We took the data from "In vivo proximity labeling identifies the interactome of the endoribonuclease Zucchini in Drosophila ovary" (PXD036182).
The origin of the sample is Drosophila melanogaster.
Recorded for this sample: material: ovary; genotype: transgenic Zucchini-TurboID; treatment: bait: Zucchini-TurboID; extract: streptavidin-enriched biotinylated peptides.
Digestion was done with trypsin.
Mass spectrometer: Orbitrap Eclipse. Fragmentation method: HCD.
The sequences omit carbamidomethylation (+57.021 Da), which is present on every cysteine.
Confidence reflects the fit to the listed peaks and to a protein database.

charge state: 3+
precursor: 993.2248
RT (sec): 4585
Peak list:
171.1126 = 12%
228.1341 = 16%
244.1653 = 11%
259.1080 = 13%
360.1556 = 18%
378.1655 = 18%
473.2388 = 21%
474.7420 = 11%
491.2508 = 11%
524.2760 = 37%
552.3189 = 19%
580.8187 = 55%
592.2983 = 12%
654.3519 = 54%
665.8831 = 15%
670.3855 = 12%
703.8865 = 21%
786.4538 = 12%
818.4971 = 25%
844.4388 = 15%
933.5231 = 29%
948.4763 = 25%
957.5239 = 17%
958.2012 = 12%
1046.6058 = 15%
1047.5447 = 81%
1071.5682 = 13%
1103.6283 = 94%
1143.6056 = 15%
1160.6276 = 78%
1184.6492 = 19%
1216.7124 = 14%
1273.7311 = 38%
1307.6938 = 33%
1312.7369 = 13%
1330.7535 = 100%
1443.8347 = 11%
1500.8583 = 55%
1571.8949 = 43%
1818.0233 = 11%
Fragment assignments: y(7) = 818.4971 | y(8) = 933.5231 | y(9) = 1046.6058 | y(10) = 1103.6283 | y(10) 2+ = 552.3189 | y(11) = 1216.7124 | y(12) = 1273.7311 | y(13) = 1330.7535 | y(13) 2+ = 665.8831 | y(14) = 1443.8347 | y(15) = 1500.8583 | y(16) = 1571.8949 | y(16) 2+ = 786.4538 | y(18) = 1818.0233 | b(3) = 378.1655 | b(4) = 491.2508 | b(5) = 592.2983 | b(8) = 948.4763 | b(8) 2+ = 474.7420 | b(9) = 1047.5447 | b(9) 2+ = 524.2760 | b(10) = 1160.6276 | b(10) 2+ = 580.8187 | b(11) = 1307.6938 | b(11) 2+ = 654.3519 | b(12) 2+ = 703.8865 | y(13)-H2O = 1312.7369 | b(2)-H2O = 259.1080 | b(3)-H2O = 360.1556 | b(4)-H2O = 473.2388 | b(10)-NH3 = 1143.6056 | b(19)-H2O 2+ = 957.5239 | internal-VA = 171.1126 | internal-VAG = 228.1341
Hits:
1) [Acetyl]-SFTLTNKNVIFVAGLGGIGLDTSKELLK 90%
Modified residues: acetylation on the N-terminus
Error: -0.3 ppm
Intensity explained: 93%
Measured neutral mass: 2976.653 Da
Order not fixed by the main ion series: S1-T3, N6-N8, T22-K28